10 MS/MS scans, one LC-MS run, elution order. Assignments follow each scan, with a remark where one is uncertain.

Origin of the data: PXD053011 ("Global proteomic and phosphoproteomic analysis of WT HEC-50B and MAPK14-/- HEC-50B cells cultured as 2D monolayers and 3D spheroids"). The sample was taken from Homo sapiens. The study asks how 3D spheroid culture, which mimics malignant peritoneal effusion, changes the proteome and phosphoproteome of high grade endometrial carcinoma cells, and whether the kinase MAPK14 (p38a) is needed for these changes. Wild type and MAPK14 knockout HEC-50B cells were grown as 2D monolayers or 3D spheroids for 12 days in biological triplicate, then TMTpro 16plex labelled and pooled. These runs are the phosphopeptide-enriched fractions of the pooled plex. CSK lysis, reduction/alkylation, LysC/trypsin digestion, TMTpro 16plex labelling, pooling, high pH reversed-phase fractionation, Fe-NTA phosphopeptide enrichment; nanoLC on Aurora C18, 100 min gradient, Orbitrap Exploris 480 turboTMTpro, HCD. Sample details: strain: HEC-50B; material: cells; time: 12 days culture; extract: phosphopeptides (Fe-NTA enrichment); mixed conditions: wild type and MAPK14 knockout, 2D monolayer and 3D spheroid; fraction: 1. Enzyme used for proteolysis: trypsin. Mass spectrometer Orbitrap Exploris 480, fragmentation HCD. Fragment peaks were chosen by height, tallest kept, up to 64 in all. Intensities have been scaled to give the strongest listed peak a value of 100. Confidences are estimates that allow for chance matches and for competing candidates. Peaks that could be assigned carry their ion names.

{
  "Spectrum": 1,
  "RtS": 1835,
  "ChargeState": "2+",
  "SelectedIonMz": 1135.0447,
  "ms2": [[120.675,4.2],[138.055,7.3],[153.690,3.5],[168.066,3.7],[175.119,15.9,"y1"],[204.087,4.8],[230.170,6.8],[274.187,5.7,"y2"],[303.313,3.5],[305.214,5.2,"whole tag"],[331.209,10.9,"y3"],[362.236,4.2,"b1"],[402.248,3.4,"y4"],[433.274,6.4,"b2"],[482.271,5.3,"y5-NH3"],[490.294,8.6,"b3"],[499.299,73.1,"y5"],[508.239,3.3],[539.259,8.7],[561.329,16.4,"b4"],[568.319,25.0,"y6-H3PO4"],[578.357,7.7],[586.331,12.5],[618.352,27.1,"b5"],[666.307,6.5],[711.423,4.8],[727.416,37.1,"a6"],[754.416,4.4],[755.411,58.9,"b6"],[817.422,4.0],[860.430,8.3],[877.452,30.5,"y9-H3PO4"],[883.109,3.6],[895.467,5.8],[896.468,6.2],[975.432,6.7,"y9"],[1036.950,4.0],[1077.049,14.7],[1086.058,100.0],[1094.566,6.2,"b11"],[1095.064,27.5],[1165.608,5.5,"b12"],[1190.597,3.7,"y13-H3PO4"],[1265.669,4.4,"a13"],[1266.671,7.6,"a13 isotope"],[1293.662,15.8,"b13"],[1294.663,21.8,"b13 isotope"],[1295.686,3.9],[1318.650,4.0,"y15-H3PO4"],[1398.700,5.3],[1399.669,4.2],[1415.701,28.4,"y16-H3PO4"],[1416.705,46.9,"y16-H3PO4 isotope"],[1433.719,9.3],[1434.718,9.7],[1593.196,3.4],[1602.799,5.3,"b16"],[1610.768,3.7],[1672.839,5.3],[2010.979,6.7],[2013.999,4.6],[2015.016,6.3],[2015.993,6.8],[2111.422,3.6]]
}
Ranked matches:
* (+304.21)-GAGAGHPGAGGAQPPDS(+79.97)PAGVR isolated at M+1: very high
Monoisotopic mass: 2267.0769 Da | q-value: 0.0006

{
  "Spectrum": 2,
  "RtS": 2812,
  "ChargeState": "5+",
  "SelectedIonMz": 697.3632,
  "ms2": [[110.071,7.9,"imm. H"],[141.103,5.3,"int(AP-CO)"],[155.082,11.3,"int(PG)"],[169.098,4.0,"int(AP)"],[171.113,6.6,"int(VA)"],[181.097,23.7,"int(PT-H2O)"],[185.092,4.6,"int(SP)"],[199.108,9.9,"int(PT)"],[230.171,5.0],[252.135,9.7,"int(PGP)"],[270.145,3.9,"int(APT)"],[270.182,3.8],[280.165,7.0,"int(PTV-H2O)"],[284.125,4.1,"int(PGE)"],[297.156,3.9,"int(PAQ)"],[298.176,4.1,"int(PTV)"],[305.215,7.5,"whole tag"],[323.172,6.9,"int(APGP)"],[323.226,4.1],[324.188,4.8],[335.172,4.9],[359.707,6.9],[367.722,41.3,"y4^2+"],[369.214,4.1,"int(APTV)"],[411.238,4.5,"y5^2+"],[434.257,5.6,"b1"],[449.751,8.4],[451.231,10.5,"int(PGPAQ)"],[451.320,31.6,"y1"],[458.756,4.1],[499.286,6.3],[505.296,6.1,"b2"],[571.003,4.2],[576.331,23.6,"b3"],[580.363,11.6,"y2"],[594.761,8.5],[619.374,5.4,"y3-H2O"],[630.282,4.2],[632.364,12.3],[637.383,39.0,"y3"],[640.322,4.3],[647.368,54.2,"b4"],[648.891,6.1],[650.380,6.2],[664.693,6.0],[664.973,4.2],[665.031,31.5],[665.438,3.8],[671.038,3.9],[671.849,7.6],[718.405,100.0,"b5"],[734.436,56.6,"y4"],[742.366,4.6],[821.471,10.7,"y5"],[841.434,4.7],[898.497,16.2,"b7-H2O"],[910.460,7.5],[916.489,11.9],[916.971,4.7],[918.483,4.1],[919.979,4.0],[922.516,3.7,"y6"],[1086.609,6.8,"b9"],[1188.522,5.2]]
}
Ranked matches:
* (+304.21)-EAAAAPTVAPGPAQPGHVS(+79.97)PTPATTSPGEK(+304.21): low
* (+304.21)-EAAAAPTVAPGPAQPGHVSPT(+79.97)PATTSPGEK(+304.21): very low
* (+304.21)-EAAAAPTVAPGPAQPGHVSPTPAT(+79.97)TSPGEK(+304.21): very low

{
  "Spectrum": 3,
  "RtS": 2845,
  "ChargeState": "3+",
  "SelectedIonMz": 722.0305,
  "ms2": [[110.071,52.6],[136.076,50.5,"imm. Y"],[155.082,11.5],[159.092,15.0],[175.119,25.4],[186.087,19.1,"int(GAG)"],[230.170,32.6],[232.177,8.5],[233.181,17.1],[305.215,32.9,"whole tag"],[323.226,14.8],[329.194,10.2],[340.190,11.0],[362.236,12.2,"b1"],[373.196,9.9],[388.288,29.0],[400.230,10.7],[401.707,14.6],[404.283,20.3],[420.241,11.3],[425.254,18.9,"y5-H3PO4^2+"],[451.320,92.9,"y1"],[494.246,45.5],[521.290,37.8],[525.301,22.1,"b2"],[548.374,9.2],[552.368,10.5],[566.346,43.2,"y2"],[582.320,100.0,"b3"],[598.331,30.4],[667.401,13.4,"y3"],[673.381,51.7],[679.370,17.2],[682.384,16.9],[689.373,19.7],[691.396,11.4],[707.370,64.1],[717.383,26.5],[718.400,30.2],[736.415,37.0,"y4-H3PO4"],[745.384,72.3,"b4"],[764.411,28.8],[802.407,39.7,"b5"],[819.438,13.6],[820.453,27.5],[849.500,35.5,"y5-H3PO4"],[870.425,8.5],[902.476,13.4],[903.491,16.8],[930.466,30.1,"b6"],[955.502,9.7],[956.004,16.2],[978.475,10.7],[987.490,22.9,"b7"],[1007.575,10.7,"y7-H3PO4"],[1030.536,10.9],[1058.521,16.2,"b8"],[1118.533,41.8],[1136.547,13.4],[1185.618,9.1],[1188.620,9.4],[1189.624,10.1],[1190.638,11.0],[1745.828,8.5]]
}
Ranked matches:
* (+304.21)-GYGYGQGAGTLS(+79.97)TDK(+304.21) isolated at M+1: very high
Monoisotopic mass: 2162.0542 Da

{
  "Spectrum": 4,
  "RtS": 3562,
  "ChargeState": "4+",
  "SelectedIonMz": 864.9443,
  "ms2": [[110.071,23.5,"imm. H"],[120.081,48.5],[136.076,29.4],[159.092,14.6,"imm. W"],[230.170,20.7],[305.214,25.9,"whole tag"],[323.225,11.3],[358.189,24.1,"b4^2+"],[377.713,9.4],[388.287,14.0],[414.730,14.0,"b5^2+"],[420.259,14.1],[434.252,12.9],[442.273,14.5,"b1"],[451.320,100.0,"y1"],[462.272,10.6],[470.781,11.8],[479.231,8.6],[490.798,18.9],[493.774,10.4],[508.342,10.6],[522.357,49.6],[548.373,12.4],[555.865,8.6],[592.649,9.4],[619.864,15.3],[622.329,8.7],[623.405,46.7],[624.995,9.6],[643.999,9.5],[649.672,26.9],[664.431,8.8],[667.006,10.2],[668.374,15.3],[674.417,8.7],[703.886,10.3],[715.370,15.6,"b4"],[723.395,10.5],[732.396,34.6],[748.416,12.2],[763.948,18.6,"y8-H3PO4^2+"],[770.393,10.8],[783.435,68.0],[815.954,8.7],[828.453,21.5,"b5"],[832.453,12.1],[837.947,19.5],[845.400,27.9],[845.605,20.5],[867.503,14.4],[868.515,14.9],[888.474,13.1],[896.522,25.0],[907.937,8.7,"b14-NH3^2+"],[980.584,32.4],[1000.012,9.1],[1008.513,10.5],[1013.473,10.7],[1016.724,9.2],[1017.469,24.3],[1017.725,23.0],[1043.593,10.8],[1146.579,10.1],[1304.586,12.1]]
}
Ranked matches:
* (+304.21)-HGTDLWIDNMSSAVPNHS(+79.97)PEK(+304.21)K(+304.21) isolated at M+1: low

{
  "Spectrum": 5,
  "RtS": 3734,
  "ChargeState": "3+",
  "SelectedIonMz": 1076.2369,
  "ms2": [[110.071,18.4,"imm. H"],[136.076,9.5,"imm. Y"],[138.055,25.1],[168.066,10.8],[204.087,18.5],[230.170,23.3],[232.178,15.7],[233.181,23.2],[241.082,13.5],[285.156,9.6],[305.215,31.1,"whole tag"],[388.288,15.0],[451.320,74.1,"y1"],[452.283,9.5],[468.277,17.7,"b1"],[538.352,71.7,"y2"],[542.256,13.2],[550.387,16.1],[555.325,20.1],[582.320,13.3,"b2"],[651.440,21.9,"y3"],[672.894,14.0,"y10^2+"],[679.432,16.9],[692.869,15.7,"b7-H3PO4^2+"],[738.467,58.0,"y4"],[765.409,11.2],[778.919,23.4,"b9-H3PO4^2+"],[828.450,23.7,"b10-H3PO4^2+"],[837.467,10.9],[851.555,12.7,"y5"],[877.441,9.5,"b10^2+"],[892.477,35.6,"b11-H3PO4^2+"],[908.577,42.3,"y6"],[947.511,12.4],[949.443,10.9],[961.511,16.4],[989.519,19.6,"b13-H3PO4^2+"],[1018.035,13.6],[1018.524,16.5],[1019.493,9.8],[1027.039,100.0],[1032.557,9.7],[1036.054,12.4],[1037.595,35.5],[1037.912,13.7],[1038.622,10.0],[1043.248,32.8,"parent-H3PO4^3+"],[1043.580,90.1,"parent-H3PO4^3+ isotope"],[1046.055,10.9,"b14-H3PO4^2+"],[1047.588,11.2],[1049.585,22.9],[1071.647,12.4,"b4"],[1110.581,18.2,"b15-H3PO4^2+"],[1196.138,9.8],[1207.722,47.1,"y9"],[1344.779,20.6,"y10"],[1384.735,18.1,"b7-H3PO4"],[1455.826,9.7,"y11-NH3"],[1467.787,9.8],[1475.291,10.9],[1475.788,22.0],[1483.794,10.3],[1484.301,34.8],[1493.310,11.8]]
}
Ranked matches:
* (+304.21)-YNGK(+304.21)S(+79.97)EDTAVQHGLEGLSISK(+304.21) isolated at M+1: very high
Monoisotopic mass: 3224.6900 Da | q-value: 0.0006

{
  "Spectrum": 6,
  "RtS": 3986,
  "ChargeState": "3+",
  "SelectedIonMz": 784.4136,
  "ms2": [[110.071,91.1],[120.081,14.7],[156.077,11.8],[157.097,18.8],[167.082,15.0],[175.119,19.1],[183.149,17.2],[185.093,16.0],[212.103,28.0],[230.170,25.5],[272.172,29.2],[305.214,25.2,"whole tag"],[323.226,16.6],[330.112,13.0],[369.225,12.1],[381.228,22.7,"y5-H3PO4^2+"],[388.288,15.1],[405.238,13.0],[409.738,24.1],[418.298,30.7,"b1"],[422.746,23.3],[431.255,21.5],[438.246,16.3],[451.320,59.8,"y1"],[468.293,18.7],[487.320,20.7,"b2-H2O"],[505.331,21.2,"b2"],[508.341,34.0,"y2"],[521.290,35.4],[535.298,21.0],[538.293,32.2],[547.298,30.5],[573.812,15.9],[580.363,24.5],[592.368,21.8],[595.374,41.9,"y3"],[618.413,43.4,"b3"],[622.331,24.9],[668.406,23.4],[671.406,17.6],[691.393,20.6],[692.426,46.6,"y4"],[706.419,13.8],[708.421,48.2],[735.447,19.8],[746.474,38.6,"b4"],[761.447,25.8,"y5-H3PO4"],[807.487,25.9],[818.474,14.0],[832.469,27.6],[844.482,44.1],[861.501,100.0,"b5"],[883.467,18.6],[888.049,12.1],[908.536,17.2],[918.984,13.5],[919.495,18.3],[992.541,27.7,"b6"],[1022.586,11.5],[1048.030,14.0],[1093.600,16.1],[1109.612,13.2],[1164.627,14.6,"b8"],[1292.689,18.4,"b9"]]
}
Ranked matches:
* (+304.21)-ISIQDMTAQVTS(+79.97)PSGK(+304.21): very high
Monoisotopic mass: 2350.2101 Da

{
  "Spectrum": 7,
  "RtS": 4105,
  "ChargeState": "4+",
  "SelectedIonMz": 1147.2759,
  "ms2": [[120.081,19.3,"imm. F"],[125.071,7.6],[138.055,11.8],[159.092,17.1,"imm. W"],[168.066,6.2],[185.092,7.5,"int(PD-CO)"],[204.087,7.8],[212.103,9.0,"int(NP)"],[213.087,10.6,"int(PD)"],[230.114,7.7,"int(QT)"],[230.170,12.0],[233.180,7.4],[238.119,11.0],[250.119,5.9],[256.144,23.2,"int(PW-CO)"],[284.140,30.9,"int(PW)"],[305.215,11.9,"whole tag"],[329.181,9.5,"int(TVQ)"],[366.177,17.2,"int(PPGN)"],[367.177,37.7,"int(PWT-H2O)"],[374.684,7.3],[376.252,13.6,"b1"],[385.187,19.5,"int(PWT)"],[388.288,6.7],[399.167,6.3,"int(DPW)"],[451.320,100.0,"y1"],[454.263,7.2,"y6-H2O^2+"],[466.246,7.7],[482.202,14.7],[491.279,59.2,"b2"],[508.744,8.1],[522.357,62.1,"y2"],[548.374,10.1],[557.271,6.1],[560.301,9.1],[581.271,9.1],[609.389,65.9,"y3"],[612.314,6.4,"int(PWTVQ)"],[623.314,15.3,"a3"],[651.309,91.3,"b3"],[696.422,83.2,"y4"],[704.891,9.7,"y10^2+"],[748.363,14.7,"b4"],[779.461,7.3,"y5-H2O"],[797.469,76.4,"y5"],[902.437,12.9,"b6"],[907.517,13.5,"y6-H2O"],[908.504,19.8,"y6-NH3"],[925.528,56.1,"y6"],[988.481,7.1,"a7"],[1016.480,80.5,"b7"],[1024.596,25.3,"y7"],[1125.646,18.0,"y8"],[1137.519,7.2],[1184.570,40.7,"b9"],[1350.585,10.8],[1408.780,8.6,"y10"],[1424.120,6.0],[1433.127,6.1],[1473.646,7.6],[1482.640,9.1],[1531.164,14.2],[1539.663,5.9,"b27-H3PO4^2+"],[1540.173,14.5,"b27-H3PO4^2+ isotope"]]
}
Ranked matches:
* (+304.21)-ADC(+57.02)PPGNPAPTS(+79.97)NHGPDATEAEEDFVDPWTVQTSSAK(+304.21) isolated at M+2: low
* (+304.21)-ADC(+57.02)PPGNPAPTSNHGPDAT(+79.97)EAEEDFVDPWTVQTSSAK(+304.21) isolated at M+2: very low
* (+304.21)-ADC(+57.02)PPGNPAPT(+79.97)SNHGPDATEAEEDFVDPWTVQTSSAK(+304.21) isolated at M+2: very low
* (+304.21)-ADC(+57.02)PPGNPAPT(+79.97)SN(+0.98)HGPDATEAEEDFVDPWTVQTSSAK(+304.21) isolated at M+1: very low

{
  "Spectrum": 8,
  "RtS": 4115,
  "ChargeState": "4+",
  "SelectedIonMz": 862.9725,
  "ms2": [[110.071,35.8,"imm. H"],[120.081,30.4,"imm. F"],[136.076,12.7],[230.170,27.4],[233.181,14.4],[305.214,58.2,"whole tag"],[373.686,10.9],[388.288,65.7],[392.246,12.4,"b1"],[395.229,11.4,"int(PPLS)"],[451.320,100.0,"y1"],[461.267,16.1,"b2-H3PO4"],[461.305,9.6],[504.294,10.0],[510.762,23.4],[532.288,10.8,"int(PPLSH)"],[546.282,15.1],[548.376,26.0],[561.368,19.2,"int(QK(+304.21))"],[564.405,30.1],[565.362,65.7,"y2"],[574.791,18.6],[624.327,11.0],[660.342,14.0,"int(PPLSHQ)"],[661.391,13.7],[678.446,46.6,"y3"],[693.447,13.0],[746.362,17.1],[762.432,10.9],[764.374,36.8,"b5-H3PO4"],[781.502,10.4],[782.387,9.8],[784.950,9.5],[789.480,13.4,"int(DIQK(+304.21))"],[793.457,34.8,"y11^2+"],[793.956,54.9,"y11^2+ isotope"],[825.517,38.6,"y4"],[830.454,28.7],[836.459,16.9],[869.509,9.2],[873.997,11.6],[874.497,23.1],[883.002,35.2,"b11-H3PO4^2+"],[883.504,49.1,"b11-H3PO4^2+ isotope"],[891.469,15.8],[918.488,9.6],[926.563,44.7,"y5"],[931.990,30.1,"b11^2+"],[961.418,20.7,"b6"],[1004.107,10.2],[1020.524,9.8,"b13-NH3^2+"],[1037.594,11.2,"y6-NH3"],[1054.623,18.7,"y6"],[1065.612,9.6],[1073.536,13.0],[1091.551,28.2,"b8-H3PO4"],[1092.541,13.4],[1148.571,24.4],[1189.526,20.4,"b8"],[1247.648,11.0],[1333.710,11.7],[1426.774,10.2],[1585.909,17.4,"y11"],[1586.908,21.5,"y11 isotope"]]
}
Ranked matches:
* (+304.21)-SS(+79.97)TSDVLDIQK(+304.21)PPLSHQTFLNK(+304.21) isolated at M+1: low
* (+304.21)-SSTS(+79.97)DVLDIQK(+304.21)PPLSHQTFLNK(+304.21) isolated at M+1: very low
* (+304.21)-SST(+79.97)SDVLDIQK(+304.21)PPLSHQTFLNK(+304.21) isolated at M+1: very low

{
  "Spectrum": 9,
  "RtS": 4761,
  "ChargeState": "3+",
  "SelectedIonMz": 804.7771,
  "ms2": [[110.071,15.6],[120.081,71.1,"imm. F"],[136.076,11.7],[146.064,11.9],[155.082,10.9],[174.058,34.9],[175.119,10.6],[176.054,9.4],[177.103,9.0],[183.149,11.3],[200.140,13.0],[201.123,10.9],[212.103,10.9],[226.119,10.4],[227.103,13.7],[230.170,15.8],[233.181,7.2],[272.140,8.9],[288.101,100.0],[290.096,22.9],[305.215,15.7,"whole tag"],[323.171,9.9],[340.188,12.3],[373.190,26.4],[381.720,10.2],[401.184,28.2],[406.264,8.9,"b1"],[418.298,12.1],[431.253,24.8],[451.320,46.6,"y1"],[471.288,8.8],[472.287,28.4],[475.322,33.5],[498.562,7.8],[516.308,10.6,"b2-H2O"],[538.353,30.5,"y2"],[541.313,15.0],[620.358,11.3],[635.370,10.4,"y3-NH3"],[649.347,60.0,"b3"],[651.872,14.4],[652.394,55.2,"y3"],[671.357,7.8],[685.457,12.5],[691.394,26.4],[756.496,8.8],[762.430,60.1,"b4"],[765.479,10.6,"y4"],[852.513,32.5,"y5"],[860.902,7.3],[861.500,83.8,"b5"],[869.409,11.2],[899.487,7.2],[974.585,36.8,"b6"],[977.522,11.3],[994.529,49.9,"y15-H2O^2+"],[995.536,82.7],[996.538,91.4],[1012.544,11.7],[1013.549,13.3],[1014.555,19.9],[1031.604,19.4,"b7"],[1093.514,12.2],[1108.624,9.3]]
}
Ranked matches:
* (+304.21)-TQDIVLGTS(+79.97)FLSINSK(+304.21) isolated at M+1: moderate
* (+304.21)-TQDIVLGT(+79.97)SFLSINSK(+304.21) isolated at M+1: very low

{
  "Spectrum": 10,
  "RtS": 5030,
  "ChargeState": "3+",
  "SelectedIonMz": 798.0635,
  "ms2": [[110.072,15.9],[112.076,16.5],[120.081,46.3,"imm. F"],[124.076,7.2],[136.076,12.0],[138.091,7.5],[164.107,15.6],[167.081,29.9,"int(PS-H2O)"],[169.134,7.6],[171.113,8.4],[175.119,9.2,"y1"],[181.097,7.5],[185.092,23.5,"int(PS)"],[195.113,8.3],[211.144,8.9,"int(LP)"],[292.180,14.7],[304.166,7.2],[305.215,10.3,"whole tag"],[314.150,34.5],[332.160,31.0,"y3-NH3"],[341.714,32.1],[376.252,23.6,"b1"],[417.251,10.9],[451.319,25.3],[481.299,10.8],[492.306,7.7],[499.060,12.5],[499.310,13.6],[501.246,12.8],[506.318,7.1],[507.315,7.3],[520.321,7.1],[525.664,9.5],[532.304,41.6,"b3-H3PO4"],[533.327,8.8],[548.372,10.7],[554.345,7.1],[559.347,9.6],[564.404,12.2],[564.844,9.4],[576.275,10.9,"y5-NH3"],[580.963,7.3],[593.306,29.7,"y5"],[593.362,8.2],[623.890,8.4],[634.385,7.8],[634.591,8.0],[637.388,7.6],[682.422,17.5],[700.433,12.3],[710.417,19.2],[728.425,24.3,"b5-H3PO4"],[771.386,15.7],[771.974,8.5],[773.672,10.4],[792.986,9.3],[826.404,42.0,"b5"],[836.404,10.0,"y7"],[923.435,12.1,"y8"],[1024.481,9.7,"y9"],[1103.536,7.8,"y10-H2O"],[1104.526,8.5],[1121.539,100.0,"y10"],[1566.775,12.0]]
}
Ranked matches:
* (+304.21)-ASS(+79.97)PVPSFLPTSGWPFSSR isolated at M+1: high
* (+304.21)-AS(+79.97)SPVPSFLPTSGWPFSSR isolated at M+1: very low
Monoisotopic mass: 2390.1633 Da | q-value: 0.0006